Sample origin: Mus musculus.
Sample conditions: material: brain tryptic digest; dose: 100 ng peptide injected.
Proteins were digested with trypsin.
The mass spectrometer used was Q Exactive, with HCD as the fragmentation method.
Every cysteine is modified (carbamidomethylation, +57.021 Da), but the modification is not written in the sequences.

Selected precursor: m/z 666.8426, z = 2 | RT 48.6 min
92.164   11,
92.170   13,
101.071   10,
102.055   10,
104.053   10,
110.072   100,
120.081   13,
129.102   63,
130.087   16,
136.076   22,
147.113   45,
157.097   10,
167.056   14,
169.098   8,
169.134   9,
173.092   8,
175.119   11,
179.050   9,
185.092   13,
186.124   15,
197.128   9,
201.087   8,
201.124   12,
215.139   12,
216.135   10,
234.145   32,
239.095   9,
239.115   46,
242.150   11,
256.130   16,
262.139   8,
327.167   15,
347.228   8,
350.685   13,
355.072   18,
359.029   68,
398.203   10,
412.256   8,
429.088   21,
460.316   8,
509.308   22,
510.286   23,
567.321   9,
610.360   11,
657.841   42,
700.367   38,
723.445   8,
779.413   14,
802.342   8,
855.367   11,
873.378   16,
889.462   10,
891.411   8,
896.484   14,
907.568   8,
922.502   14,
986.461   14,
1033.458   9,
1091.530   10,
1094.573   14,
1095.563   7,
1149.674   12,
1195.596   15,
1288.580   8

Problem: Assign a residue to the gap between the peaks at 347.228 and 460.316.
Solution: gap=113.088; residue=leucine or isoleucine (L/I); residue mass=113.084

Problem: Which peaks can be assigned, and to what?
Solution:
- E immonium, 102.055
- H immonium, 110.072
- y1-H2O, 129.102
- y1-NH3, 130.087
- Y immonium, 136.076
- y1, 147.113
- y2-H2O, 216.135
- y2, 234.145
- b2, 239.115
- y3, 347.228
- y4, 460.316
- p-H2O^2+, 657.841
- b7, 802.342
- b8-H2O, 855.367
- b8, 873.378
- b9, 986.461
- y10, 1094.573

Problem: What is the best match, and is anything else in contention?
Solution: HTAEEYAALLSK
P(correct): 99%